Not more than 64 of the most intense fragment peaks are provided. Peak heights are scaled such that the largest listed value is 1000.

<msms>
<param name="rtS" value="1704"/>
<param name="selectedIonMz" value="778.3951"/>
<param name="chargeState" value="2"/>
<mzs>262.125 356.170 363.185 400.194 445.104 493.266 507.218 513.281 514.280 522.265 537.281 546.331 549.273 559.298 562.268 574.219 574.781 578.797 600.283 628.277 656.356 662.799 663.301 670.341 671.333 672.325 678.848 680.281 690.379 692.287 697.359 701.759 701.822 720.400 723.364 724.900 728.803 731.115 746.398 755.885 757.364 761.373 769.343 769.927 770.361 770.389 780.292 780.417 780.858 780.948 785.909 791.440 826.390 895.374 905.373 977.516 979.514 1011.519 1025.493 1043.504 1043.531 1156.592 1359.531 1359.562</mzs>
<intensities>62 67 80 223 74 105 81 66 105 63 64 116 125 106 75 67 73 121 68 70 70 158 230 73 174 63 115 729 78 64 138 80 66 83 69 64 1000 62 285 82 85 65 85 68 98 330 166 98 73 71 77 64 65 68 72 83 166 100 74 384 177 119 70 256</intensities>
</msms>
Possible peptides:
1. NVWIPM(+15.99)KPYYTK (confidence 0.90)
Mods: oxidation on M6; Elemental formula: C75H110N16O18S; Calculated monoisotopic mass: 1554.7905 Da; Precursor mass error: -9.5 ppm; Bonds covered: 4 of 11; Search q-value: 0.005; Order taken from the database: N1-W3, P5-M6, P8-K12
Matched peaks:
  746.398 parent-CH4SO^2+
  400.194 b3
  1043.531 y8
  671.333 y5
  979.514 y8-CH4SO
  578.797 y9^2+
  1156.592 y9
  757.364 b6
  1025.493 y8-H2O
  513.281 b4
  522.265 y8^2+

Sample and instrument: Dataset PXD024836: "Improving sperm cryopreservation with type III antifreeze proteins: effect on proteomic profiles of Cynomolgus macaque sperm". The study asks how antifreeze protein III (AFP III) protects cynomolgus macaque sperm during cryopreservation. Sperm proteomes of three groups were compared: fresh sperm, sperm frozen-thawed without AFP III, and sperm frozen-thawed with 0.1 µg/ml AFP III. Experimental condition: organism: Macaca fascicularis; material: sperm. Enzyme used for proteolysis: trypsin. Which instrument? timsTOF Pro.